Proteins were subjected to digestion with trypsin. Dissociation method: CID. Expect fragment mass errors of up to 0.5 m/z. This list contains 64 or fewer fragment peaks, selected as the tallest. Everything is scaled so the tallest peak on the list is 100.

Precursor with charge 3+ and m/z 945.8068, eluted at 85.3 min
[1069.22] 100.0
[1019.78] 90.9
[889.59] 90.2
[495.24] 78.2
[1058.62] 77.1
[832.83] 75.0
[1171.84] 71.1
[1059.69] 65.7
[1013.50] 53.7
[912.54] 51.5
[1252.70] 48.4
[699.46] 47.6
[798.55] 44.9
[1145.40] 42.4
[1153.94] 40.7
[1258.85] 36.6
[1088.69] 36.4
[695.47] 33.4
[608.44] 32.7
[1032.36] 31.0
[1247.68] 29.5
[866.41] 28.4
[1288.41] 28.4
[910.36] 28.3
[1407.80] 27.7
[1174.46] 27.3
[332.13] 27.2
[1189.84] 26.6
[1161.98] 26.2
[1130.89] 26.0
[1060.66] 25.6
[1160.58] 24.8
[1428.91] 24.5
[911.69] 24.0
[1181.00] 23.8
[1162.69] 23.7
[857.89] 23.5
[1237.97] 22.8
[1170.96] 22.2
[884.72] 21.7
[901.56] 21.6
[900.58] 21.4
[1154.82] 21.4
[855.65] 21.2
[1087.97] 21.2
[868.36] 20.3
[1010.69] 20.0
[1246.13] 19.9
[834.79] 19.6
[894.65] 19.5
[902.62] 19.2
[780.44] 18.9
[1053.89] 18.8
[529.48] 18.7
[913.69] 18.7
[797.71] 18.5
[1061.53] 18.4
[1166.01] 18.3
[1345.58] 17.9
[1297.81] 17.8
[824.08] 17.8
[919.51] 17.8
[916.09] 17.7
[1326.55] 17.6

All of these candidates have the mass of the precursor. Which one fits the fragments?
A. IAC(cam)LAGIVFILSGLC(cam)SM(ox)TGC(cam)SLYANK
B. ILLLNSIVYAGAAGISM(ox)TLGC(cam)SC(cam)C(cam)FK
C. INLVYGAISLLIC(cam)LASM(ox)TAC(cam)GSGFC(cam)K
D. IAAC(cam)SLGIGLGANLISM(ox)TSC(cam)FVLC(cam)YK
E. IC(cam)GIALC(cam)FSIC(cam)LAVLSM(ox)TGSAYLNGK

Best fit: A
Number of matched b and y ions: 25 for A, 2 for B, 2 for C, 4 for D and 4 for E.

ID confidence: 0.99
Fragment matches: y4 (495.24); y5 (608.44); y6 (695.47); y8 (912.54); y9 (1013.50); y10 (1160.58); y11 (1247.68); y12 (1407.80); y15^2+ (832.83); y16^2+ (889.59); y18^2+ (1019.78); y19^2+ (1069.22); y21^2+ (1153.94); y22^2+ (1189.84); y23^2+ (1246.13); y24^2+ (1326.55); b5 (529.48); b7 (699.46); b8 (798.55); b10 (1058.62); b11 (1171.84); b12 (1258.85); b14 (1428.91); b23^2+ (1252.70); b24^2+ (1288.41); b25^2+ (1345.58); y15-H2O^2+ (824.08); y18-H2O^2+ (1010.69); b13-H2O (1297.81); y14-H2O^2+ or b8-H2O (780.44); y8 iso1 (913.69); b10 iso1 (1059.69)